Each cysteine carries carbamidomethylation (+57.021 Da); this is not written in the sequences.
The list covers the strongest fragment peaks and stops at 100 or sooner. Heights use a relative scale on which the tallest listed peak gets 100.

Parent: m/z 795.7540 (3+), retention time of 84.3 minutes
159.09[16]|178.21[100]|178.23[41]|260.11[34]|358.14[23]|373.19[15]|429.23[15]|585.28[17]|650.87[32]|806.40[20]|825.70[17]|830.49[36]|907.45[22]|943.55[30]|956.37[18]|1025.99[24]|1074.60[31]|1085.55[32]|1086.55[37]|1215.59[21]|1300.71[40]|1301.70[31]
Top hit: MQLKPMEINPEMLNK(gg)VLSR (prob. 0.90)
Calculated mass: 2384.2378 Da; Share of listed intensity explained: 43%; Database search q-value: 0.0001; Taxon: Homo sapiens; Observed mass: 2384.240 Da
What each peak is:
260.11 b2
358.14 internal PME
373.19 b3
650.87 y10 2+
830.49 y6
1074.60 y8
1085.55 b9
1086.55 b9 M+1
1300.71 y10

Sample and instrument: Sample from Homo sapiens. The sample: strain: HEK293T; material: cells; extract: K-ε-GG ubiquitin remnant peptide enrichment. Enzymatic digestion was performed using trypsin. Note that the data were acquired on Orbitrap Fusion Lumos with HCD fragmentation.